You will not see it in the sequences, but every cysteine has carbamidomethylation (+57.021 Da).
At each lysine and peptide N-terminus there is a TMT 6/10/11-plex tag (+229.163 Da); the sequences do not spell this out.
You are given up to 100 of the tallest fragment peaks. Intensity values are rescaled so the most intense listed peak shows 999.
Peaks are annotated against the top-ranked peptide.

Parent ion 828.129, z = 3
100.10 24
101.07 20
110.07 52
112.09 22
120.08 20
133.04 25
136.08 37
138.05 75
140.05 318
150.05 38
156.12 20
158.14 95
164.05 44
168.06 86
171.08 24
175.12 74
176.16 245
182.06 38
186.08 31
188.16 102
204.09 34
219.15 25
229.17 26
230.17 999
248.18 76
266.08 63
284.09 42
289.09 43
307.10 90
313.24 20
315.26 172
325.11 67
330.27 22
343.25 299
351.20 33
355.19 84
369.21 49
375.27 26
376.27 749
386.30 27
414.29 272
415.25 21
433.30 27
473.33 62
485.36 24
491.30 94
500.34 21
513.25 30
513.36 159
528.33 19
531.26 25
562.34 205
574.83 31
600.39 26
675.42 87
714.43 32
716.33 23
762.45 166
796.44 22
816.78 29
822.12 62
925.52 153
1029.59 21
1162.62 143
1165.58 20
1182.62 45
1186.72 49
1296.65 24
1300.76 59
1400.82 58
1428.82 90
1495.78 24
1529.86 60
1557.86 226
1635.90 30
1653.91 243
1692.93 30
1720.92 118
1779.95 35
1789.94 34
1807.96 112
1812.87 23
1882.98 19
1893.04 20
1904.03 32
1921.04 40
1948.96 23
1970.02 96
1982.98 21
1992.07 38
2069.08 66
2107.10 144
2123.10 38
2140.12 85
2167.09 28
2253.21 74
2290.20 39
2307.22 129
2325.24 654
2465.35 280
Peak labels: 376.27 y1+, 491.30 y2+, 562.34 y3+, 675.42 y4+, 762.45 y5+, 925.52 y6+, 1182.62 y8+, 1296.65 y9+, 1653.91 y10+, 1882.98 y12+, 1970.02 y13+, 2069.08 y14+, 2140.12 y15+, 343.25 b1+, 414.29 b2+, 513.36 b3+, 600.39 b4+, 714.43 b5+, 1186.72 b7+, 1300.76 b8+, 1428.82 b9+, 1557.86 b10+, 1720.92 b11+, 1807.96 b12+, 1921.04 b13+, 1992.07 b14+, 2107.10 b15+, 1165.58 y8-NH3+, 1635.90 y10-H2O+, 2123.10 y15-NH3+, 1789.94 b12-H2O+, 315.26 a1+, 386.30 a2+, 485.36 a3+, 1400.82 a9+, 1529.86 a10+, 1692.93 a11+, 1779.95 a12+, 1893.04 a13+, 822.12 precursor-H2O+++, 101.07 imm Q, 136.08 imm Y, 230.17 cleaved tag
Proposed peptide: LAVSNDKNQEYSIADK, 0.99
PTMs: only the fixed ones
Formula: C100[13C]12H183N24[15N]3O35
Calculated monoisotopic mass: 2481.3684 Da
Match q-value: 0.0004
Organism: Nematostella vectensis

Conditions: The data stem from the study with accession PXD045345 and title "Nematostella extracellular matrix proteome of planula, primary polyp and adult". Derived from Nematostella vectensis. The sample: material: decellularized mesoglea (extracellular matrix). Cleaved with trypsin. Data acquired on Q Exactive.